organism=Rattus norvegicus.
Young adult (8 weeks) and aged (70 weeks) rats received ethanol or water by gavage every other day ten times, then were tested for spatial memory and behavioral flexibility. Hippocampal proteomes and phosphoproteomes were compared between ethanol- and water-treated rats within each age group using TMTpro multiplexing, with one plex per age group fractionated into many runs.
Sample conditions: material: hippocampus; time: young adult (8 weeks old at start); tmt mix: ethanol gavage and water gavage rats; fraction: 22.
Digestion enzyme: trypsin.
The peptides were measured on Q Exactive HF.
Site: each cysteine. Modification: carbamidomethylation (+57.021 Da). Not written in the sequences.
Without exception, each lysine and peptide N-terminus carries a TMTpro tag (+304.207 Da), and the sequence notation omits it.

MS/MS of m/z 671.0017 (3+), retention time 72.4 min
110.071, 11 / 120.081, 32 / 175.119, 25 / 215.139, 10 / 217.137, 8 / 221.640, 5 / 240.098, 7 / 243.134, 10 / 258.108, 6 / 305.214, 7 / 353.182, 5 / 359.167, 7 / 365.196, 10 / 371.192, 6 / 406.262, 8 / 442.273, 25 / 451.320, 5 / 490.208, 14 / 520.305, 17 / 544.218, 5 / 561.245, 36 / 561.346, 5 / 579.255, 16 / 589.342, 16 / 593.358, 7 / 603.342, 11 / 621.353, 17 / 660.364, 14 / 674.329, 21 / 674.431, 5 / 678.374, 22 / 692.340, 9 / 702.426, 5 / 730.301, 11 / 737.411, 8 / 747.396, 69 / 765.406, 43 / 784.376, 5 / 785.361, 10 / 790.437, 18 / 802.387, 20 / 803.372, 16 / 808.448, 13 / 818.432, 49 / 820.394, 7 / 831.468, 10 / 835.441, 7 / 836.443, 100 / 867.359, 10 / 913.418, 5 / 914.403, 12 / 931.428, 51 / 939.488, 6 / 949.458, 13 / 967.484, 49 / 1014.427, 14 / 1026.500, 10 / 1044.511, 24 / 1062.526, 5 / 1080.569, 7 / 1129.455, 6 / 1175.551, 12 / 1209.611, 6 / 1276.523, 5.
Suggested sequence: unassigned
Precursor neutral mass: 2009.983 Da